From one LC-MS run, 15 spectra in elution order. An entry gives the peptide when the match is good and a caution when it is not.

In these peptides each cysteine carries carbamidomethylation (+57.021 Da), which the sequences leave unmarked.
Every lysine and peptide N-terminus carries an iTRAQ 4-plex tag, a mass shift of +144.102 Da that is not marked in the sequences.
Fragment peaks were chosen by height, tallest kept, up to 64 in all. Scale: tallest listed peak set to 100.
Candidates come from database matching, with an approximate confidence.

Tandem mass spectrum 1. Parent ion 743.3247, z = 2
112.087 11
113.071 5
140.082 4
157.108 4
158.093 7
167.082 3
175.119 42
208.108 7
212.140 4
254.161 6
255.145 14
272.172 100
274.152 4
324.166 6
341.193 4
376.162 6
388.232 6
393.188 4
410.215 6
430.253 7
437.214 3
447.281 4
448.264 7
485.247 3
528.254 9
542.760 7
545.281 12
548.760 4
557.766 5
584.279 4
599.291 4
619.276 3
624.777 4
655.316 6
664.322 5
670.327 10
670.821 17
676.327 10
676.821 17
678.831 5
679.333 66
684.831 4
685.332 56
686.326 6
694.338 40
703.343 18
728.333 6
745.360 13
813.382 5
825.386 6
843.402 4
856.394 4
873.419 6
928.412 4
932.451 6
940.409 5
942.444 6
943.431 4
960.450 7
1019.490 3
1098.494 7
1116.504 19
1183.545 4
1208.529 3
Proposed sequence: ERDAEQSSS(ph)PR, 0.98
PTMs: phosphorylation on S9
Error: -2.0 ppm
Backbone bonds with an ion: 8 of 10
From protein: Nuclear factor 1 C-type (Nfic, P70255)
Explained peaks:
Imm-R-17	112.087
y1-18	157.108
y1-17	158.093
y1	175.119
y2-18	254.161
y2-17	255.145
y2	272.172
b1	274.152
y3-98	341.193
b2	430.253
b6(2+)	437.214
b3-17	528.254
b3	545.281
y10-98(2+)	557.766
b4-17	599.291
precursor-98(2+)	694.338
b5-17	728.333
b5	745.360
y8-98	843.402
b6-17	856.394
b6	873.419
a7	932.451
b7-18	942.444
b7-17	943.431
b7	960.450
b9-98	1116.504

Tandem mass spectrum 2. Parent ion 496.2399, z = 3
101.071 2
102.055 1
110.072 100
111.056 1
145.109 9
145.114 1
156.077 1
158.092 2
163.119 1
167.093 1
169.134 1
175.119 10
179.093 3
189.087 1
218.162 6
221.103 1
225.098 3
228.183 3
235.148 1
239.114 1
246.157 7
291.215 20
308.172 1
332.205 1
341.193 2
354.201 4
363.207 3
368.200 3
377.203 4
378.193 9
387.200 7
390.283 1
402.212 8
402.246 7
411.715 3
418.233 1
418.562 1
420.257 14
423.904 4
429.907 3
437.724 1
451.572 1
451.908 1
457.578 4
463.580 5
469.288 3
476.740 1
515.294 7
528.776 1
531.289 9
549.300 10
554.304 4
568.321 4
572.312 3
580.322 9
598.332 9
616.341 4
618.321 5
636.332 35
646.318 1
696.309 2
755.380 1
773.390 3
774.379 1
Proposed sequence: TSS(ph)LTHSEEK, 0.75; alternatively TS(ph)SLTHSEEK, 0.25
From protein: Ran-binding protein 3 (Ranbp3, Q9CT10)
Explained peaks, assuming the first:
Imm-E	102.055
Imm-H	110.072
whole tag	145.109
a1	218.162
internal TH-18	221.103
internal HS	225.098
internal TH	239.114
b1	246.157
y1	291.215
b6-98(2+)	377.203
y5-18(2+)	378.193
y5(2+)	387.200
b3-98	402.212
y2-18	402.246
y2	420.257
y6(2+)	437.724
precursor-98(3+)	463.580
b4-98	515.294
y8-98(2+)	528.776
y3-18	531.289
y3	549.300
b5-98	616.341
y4-18	618.321
y4	636.332
b5-18	696.309
y5-18	755.380
y5	773.390

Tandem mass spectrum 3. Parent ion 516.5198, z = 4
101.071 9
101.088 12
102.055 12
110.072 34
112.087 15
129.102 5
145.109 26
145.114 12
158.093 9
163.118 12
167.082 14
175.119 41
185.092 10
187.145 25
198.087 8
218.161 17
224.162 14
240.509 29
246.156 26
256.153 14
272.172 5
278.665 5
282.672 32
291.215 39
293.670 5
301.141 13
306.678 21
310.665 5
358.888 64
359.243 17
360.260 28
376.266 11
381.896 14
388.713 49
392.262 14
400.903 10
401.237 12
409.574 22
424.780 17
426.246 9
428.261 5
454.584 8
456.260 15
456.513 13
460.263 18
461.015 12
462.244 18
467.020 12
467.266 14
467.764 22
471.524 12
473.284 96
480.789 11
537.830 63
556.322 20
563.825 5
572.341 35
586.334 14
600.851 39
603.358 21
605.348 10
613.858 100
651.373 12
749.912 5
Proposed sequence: TLNM(ox)TTS(ph)PEEKRK, 0.95
PTMs: oxidation on M4 and phosphorylation on S7
Error: +0.3 ppm
Backbone bonds with an ion: 8 of 12
From protein: GMP synthase [glutamine-hydrolyzing] (Gmps, Q3THK7)
Explained peaks:
Imm-E	102.055
Imm-R-17	112.087
whole tag	145.109
a1	218.161
y2(2+)	224.162
y3(3+)	240.509
b1	246.156
y1	291.215
y6(3+)	358.888
b2	359.243
y3(2+)	360.260
y4(2+)	424.780
b3-17	456.260
b3	473.284
y5-17(2+)	480.789
y6(2+)	537.830
b4-64	556.322
y7-98(2+)	572.341

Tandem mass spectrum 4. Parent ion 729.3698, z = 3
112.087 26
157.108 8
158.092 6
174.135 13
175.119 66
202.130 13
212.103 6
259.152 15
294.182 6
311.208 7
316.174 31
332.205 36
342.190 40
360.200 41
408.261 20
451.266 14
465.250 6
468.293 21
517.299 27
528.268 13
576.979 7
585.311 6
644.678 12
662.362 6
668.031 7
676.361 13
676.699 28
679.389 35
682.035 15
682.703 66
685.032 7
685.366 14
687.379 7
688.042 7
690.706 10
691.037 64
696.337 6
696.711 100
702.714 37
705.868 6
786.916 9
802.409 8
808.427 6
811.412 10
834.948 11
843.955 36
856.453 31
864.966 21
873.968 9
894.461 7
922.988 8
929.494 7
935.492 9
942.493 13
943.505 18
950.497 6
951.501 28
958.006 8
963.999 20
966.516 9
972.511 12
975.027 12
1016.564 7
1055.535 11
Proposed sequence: GGTPAGSTRGS(ph)PTRPNPPVR, 0.90
PTMs: phosphorylation on S11
Error: +0.0 ppm
Backbone bonds with an ion: 9 of 19
From protein: Dihydropyrimidinase-related protein 3 (Dpysl3, Q62188)
Explained peaks:
Imm-R-17	112.087
y1-18	157.108
y1-17	158.092
a1	174.135
y1	175.119
b1	202.130
internal PN	212.103
b2	259.152
internal PPV	294.182
a3	332.205
b3-18	342.190
b3	360.200
y4-17	451.266
b9(2+)	465.250
y4	468.293
y9(2+)	517.299
b11-98(2+)	528.268
b6	585.311
y6-17	662.362
y6	679.389
precursor-98(3+)	696.711
y17-98(2+)	864.966
b9	929.494
y9-17	1016.564
b11-98	1055.535

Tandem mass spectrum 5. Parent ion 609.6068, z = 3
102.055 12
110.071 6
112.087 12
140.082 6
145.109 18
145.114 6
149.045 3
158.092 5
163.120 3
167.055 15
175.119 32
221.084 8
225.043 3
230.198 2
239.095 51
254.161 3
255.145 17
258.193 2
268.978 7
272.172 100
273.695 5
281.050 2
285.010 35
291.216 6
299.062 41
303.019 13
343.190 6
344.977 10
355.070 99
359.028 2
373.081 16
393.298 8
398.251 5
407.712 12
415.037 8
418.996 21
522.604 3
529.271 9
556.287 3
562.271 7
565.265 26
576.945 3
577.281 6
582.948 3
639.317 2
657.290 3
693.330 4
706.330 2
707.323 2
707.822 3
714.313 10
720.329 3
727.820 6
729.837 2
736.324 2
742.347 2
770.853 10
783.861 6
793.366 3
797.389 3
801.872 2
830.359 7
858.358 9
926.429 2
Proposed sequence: LGTS(ph)DGEEERQEPR, 0.75; alternatively LGT(ph)SDGEEERQEPR, 0.25
From protein: tRNA methyltransferase 10 homolog A (Trmt10a, Q8C1Z8)
Explained peaks, assuming the first:
Imm-E	102.055
Imm-R-17	112.087
whole tag	145.109
y1-17	158.092
y1	175.119
a1	230.198
y2-18	254.161
y2-17	255.145
b1	258.193
y2	272.172
y5(2+)	343.190
b3-18	398.251
y6(2+)	407.712
y4	529.271
y9(2+)	565.265
precursor-98(3+)	576.945
y11-98(2+)	657.290
y13-98(2+)	736.324
y6-17	797.389
y7-17	926.429

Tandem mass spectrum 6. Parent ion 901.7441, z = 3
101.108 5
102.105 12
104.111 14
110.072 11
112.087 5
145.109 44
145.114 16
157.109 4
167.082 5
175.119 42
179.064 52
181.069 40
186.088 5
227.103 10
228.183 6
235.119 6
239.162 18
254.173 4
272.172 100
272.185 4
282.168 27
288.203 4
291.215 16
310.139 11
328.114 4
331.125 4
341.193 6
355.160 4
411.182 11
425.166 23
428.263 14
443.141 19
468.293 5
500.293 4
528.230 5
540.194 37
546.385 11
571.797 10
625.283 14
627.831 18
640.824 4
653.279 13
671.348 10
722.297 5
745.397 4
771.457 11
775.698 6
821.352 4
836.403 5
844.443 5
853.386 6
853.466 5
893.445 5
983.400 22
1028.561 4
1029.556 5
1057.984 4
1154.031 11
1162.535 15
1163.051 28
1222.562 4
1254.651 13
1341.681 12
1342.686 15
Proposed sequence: HPPDDDLSQDSPEQEASKS(ph)PR, 0.95
PTMs: phosphorylation on S19
Error: +1.5 ppm
Backbone bonds with an ion: 4 of 20
From protein: Forkhead box protein J2 (Foxj2, Q9ES18)
Explained peaks:
Imm-H	110.072
Imm-R-17	112.087
whole tag	145.109
y1-18	157.109
y1	175.119
a1	254.173
y2	272.172
b1	282.168
internal PPD	310.139
internal PDD	328.114
internal SQD	331.125
y3-98	341.193
internal PEQ	355.160
b6(2+)	411.182
internal PPDD	425.166
internal PDDD	443.141
internal PPDDD	540.194
y10-98(2+)	627.831
internal PPDDDL	653.279
y11-98(2+)	671.348
y6-98	771.457
b6	821.352
y14-98(2+)	836.403
y8-98	1028.561
y8-98+i	1029.556
y20-98(2+)	1162.535
y10-98	1254.651
y11-98	1341.681
y11-98+i	1342.686

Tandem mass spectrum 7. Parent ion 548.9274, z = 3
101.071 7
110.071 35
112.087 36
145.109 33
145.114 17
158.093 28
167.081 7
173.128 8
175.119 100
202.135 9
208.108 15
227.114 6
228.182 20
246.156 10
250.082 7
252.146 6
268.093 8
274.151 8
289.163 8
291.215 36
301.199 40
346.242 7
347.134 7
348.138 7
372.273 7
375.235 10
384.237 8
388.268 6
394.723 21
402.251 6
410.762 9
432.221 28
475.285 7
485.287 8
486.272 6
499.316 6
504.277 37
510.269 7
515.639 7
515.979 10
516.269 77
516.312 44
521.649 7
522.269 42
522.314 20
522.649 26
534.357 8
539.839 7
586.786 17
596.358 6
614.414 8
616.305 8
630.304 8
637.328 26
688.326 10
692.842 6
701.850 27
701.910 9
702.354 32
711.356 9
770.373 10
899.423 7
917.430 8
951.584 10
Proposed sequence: ESALSRAS(ph)DESLR, 0.95
PTMs: phosphorylation on S8
Error: -2.1 ppm
Backbone bonds with an ion: 6 of 12
From protein: Sodium-dependent phosphate transporter 2 (Slc20a2, Q80UP8)
Explained peaks:
Imm-R-17	112.087
whole tag	145.109
y1-17	158.093
y1	175.119
a1	246.156
b1	274.151
y3	375.235
b6(2+)	394.723
b3	432.221
y4	504.277
precursor-98(3+)	516.269
b9-98(2+)	522.269
b10-98(2+)	586.786
b11-98(2+)	630.304
y12-98(2+)	637.328
y6-98	688.326

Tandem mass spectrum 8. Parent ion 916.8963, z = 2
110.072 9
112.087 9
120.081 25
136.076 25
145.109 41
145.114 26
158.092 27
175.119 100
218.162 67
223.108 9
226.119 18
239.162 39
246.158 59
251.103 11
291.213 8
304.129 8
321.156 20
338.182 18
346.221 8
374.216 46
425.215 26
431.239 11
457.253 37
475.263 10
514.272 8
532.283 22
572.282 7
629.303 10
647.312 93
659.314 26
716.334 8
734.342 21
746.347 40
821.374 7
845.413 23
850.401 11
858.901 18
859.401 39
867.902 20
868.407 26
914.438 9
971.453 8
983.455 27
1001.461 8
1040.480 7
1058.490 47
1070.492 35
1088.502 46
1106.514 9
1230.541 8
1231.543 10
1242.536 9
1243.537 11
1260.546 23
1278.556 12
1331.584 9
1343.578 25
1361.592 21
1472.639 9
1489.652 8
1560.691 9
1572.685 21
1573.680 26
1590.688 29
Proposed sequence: TQTGDSSS(ph)VSSFSYR, 0.95
PTMs: phosphorylation on S8
Error: +1.8 ppm
Backbone bonds with an ion: 14 of 14
From protein: GRIP1-associated protein 1 (Gripap1, Q8VD04)
Explained peaks:
Imm-R-17	112.087
Imm-F	120.081
Imm-Y	136.076
whole tag	145.109
y1-17	158.092
y1	175.119
a1	218.162
internal SY-28	223.108
b1	246.158
internal SY	251.103
y2-17	321.156
y2	338.182
a2	346.221
b2	374.216
y3	425.215
b3-18	457.253
b3	475.263
b4-18	514.272
b4	532.283
y4	572.282
b5-18	629.303
b5	647.312
y5	659.314
b6-18	716.334
b6	734.342
y6	746.347
b7	821.374
y7	845.413
precursor-98(2+)	867.902
precursor-98(2+)+i	868.407
y8-98	914.438
y9-98	1001.461
y10-98	1088.502
y12-98	1260.546
y13-98	1361.592
y14-98	1489.652
b14-98	1560.691

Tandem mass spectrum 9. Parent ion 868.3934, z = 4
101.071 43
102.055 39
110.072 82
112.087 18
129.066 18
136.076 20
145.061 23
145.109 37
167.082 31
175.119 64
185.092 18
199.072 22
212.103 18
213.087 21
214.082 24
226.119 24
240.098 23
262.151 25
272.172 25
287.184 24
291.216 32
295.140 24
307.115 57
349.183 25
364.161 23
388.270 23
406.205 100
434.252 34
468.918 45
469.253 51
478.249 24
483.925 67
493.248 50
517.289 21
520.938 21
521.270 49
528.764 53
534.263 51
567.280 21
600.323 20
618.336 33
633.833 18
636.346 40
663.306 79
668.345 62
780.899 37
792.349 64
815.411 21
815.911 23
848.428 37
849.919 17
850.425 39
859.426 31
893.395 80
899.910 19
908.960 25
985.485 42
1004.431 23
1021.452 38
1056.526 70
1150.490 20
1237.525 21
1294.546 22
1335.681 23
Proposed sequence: AAFTTPDHAPLS(ph)PQSSVASSGSEQTEEQGSSR, 0.95
PTMs: phosphorylation on S12
Error: +1.5 ppm
Backbone bonds with an ion: 19 of 31
From protein: Protein Smaug homolog 2 (Samd4b, Q80XS6)
Explained peaks:
Imm-Q	101.071
Imm-E	102.055
Imm-H	110.072
Imm-R-17	112.087
internal SG	145.061
whole tag	145.109
y1	175.119
internal PD-28	185.092
internal PD	213.087
internal PQ	226.119
y2	262.151
b2	287.184
y3	349.183
y4	406.205
b3	434.252
b8(2+)	493.248
b4-18	517.289
b9(2+)	528.764
y5	534.263
b5-18	618.336
b11(2+)	633.833
b5	636.346
y6	663.306
b12-98(2+)	668.345
b14-98(2+)	780.899
y7	792.349
b7	848.428
y8	893.395
b8	985.485
y9-17	1004.431
y9	1021.452
b9	1056.526
y10	1150.490
y11	1237.525
y12	1294.546
b12-98	1335.681

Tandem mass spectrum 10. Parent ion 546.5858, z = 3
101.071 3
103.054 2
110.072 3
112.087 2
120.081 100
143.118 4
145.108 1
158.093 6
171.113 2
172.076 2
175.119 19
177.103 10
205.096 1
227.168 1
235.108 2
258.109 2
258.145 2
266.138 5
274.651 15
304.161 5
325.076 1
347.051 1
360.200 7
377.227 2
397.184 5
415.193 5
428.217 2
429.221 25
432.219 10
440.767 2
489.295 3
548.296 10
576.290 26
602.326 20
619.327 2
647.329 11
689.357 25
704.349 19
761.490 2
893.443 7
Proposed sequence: SQS(ph)FAGFSGLQER, 0.98
PTMs: phosphorylation on S3
Error: -0.8 ppm
Backbone bonds with an ion: 7 of 12
From protein: Rho family-interacting cell polarization regulator 2 (Ripor2, Q80U16)
Explained peaks:
Imm-Q	101.071
Imm-R-17	112.087
Imm-F	120.081
internal GL-28	143.118
whole tag	145.108
y1-17	158.093
internal GL	171.113
y1	175.119
internal GF-28	177.103
internal GF	205.096
internal FS	235.108
internal QE	258.109
internal SGL	258.145
y2	304.161
b2	360.200
y3-17	415.193
b3-98	429.221
y3	432.219
b4-98	576.290
y5	602.326
b5-98	647.329
y6	689.357
b6-98	704.349
y8	893.443

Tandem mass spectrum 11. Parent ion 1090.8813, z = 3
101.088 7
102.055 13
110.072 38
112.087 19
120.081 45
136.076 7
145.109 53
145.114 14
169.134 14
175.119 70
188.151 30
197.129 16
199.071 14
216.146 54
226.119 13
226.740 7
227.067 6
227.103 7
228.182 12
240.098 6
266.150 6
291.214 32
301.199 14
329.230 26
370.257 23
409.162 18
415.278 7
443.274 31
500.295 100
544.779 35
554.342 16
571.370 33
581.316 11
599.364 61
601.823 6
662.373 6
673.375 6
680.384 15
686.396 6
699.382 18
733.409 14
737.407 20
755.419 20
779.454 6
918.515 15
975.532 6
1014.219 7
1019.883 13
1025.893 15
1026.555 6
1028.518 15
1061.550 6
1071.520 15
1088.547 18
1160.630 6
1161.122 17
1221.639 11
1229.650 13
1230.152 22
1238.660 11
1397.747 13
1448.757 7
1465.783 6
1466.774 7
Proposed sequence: ALNGVSS(ph)PVSSNPKS(ph)PVLPEEAPFSRR, 0.95
PTMs: phosphorylation on S7 and phosphorylation on S15
Error: +4.0 ppm
Backbone bonds with an ion: 11 of 26
From protein: Protein phosphatase 1 regulatory subunit 12C (Ppp1r12c, Q3UMT1)
Explained peaks:
Imm-E	102.055
Imm-R-17	112.087
Imm-F	120.081
whole tag	145.109
internal PV-28	169.134
y1	175.119
a1	188.151
internal PV	197.129
b1	216.146
internal PE	227.103
b2	329.230
internal PK	370.257
a3	415.278
b3	443.274
b4	500.295
y9(2+)	544.779
a5	571.370
b5	599.364
y5	662.373
b6	686.396
y12(2+)	699.382
y6	733.409
b7-98	755.419
y15-98(2+)	918.515
y16-98(2+)	975.532
y9-17	1071.520
y9	1088.547
y20-98(2+)	1160.630
y12	1397.747
y13-98	1466.774

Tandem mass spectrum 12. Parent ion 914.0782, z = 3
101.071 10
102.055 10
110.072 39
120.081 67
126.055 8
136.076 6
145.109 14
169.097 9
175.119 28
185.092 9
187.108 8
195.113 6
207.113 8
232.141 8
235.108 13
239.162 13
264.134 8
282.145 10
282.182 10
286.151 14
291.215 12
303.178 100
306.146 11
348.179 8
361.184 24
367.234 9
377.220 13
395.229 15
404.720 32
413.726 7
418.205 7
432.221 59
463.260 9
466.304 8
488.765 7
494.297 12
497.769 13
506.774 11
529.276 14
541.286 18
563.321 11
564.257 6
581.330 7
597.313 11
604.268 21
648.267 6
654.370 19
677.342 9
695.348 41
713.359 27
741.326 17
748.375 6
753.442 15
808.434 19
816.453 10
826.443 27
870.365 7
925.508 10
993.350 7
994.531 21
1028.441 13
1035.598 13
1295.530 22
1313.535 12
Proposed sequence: SEAPPSLVSFAVSS(ph)EGTEHGEDQR, 0.45; alternatively SEAPPSLVSFAVS(ph)SEGTEHGEDQR, 0.45; alternatively SEAPPSLVS(ph)FAVSSEGTEHGEDQR, 0.10
From protein: Synaptopodin-2 (Synpo2, Q91YE8)
Explained peaks, assuming the first:
Imm-Q	101.071
Imm-E	102.055
Imm-H	110.072
Imm-F	120.081
whole tag	145.109
internal AP	169.097
y1	175.119
internal PS	185.092
internal VS	187.108
internal PP	195.113
internal SF-28	207.113
b1	232.141
internal SF	235.108
internal PPS-18	264.134
internal PPS	282.145
y2-17	286.151
y2	303.178
internal SFA	306.146
b2	361.184
internal PPSL	395.229
y3	418.205
b3	432.221
internal PPSLV	494.297
b4	529.276
internal PPSLVS	581.330
y5	604.268
b6-18	695.348
b6	713.359
y6	741.326
b7-18	808.434
b7	826.443
y7	870.365
b8	925.508
b9-18	994.531
y9	1028.441
y12-98	1313.535

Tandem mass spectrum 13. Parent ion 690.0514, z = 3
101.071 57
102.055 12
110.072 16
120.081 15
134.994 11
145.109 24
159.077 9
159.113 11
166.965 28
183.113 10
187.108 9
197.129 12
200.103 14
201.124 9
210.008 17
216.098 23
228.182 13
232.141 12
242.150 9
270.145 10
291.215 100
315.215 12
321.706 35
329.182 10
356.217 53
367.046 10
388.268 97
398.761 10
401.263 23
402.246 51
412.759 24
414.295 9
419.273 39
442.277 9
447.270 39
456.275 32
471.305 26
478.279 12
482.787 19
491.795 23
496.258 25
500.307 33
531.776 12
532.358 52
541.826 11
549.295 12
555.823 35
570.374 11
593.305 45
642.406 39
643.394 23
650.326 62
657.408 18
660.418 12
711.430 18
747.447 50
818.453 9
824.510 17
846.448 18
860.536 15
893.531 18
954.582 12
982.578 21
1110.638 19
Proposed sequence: IRIDS(ph)LSAQLSQLQK, 0.99
PTMs: phosphorylation on S5
Error: -0.4 ppm
Backbone bonds with an ion: 8 of 14
From protein: Prelamin-A/C (Lmna, P48678)
Explained peaks:
Imm-Q	101.071
whole tag	145.109
internal SA	159.077
internal LS-18	183.113
internal AQ	200.103
internal LS	201.124
internal SQ	216.098
internal QL	242.150
y1	291.215
b4(2+)	321.706
internal QLS	329.182
b5-98(2+)	356.217
y2-18	401.263
y2-17	402.246
b6-98(2+)	412.759
b2	414.295
y2	419.273
b7-98(2+)	456.275
b8-98(2+)	491.795
b7-18(2+)	496.258
b8-18(2+)	531.776
y3	532.358
b9-98(2+)	555.823
b4	642.406
y4-17	643.394
y4	660.418
b5-98	711.430
y5	747.447
b6-98	824.510
y6	860.536
b8-98	982.578
b9-98	1110.638

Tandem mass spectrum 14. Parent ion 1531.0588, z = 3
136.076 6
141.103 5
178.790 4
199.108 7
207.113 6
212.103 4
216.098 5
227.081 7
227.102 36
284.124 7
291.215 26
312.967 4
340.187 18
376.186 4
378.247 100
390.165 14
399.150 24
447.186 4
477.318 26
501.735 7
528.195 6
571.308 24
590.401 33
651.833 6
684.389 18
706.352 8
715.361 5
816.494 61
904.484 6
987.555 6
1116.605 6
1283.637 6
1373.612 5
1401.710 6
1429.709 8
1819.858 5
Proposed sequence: NRSS(ph)IHTFMTQPEYPADDELSQSFLDIQEGNPELVSK, 0.50; alternatively NRS(ph)SIHTFMTQPEYPADDELSQSFLDIQEGNPELVSK, 0.25
Explained peaks, assuming the first:
Imm-Y	136.076
internal PE-28	199.108
internal NP	212.103
internal SQ	216.098
internal PE	227.102
internal PAD	284.124
y1	291.215
internal PEL	340.187
internal FLD	376.186
y2	378.247
internal PEY	390.165
internal PADD	399.150
internal YPAD	447.186
y3	477.318
b7-18(2+)	501.735
internal PADDE	528.195
b4-98	571.308
y4	590.401
b5-98	684.389
b11-98(2+)	715.361
y6	816.494
y8	987.555
y9	1116.605
b11-98	1429.709

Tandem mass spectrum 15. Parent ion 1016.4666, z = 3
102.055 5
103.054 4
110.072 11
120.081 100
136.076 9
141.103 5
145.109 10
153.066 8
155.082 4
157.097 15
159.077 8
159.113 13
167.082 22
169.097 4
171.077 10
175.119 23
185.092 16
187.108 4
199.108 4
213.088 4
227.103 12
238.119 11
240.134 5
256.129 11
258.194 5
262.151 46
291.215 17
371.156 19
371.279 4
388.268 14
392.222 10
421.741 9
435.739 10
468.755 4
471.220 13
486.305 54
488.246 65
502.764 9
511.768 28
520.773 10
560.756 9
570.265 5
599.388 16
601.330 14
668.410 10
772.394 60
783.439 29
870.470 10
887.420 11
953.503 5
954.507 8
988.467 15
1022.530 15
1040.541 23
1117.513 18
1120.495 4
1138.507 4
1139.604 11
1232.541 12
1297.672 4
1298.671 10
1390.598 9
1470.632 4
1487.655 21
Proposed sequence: LLDLS(ph)DSTSVASFPSADETDGNLPESR, 0.95
PTMs: phosphorylation on S5
Error: +0.1 ppm
Backbone bonds with an ion: 15 of 26
From protein: Rho-associated protein kinase 1 (Rock1, P70335)
Explained peaks:
Imm-E	102.055
Imm-F	120.081
whole tag	145.109
internal PS-28	157.097
internal AS	159.077
internal SV-28	159.113
internal PS-18	167.082
internal SV-18	169.097
y1	175.119
internal PS	185.092
internal SV	187.108
internal PE-28	199.108
internal PE	227.103
internal PSA-18	238.119
internal PSA	256.129
b1	258.194
y2	262.151
internal PSAD	371.156
b2	371.279
y4-17	471.220
b3	486.305
y4	488.246
b4	599.388
y5	601.330
b5-98	668.410
y7	772.394
b6-98	783.439
b7-98	870.470
y8	887.420
y9	988.467
y10	1117.513
b9-18	1138.507
y11	1232.541
y13	1390.598
y14-17	1470.632
y14	1487.655

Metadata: Species: Mus musculus. Conditions of this sample: material: primary astrocytes; extract: singly phosphorylated peptides; fraction: 2. Protease: trypsin. Recorded on Q Exactive.